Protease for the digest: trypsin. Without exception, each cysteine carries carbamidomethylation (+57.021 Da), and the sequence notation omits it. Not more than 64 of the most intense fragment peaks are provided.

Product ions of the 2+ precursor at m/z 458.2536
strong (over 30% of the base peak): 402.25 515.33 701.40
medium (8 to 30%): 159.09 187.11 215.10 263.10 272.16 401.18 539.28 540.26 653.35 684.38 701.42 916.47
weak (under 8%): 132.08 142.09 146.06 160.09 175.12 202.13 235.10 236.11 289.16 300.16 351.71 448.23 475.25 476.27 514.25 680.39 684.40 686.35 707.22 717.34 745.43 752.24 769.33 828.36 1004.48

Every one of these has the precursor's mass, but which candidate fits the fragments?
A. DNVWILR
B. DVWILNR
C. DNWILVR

Option B: DVWILNR. The counts of b and y ions that match are 1 for A, 7 for B and 1 for C.

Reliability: 99%
Annotated peaks: [(701.40, "y5"), (515.33, "y4"), (402.25, "y3"), (187.11, "a2"), (159.09, "imm(W)"), (215.10, "b2"), (684.38, "y5-NH3"), (401.18, "b3"), (289.16, "y2"), (175.12, "y1")]